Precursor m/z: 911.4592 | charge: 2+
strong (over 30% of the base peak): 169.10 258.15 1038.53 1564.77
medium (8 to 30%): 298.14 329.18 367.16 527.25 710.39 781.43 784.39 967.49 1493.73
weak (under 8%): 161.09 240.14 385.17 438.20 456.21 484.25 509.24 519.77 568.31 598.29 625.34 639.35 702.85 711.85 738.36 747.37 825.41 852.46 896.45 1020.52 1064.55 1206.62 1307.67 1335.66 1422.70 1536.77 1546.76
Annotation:
161.09  y(2)
258.15  y(3)
329.18  y(4)
784.39  y(9)
625.34  b(7)
825.41  b(9)
896.45  b(10)
967.49  b(11)
484.25  b(11)(2+)
1038.53  b(12)
519.77  b(12)(2+)
1206.62  b(14)
1335.66  b(15)
1422.70  b(16)
711.85  b(16)(2+)
1493.73  b(17)
747.37  b(17)(2+)
1564.77  b(18)
240.14  y(3)-H2O
598.29  y(7)-H2O
1020.52  b(12)-H2O
702.85  b(16)-H2O(2+)
738.36  b(17)-H2O(2+)
1546.76  b(18)-H2O
1307.67  a(15)
1536.77  a(18)
169.10  internal-AP
298.14  internal-EAP
385.17  internal-PAES
456.21  internal-PAESA
527.25  internal-PAESAA
568.31  internal-PKAAEA
Likeliest peptide: GEAPKAAEAAAAPAESAAPAA
Match probability: 99%
Mods: none | Chemical formula: C77H124N22O29 | Monoisotopic mass: 1820.8905 Da | Precursor mass error: +7.3 ppm | Share of listed intensity explained: 88% | Backbone bonds with an ion: 11 of 20 | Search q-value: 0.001 | Protein: Brain acid soluble protein 1 (BASP1, P80723) | Residues: 117-137 | Species: Homo sapiens | Stretches of unproven order: G1-A7, E8-A9, P13-A14

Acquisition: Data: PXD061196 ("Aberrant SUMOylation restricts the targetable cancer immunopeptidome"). Species of origin: Homo sapiens. Experimental condition: strain: Karpas-1106P; material: cells (cell line); health: primary mediastinal large B-cell lymphoma; extract: HLA class-I bound peptides (W6/32 immunopurification). Enzyme: none (no digestion step). Instrument: Q Exactive; fragmentation: HCD.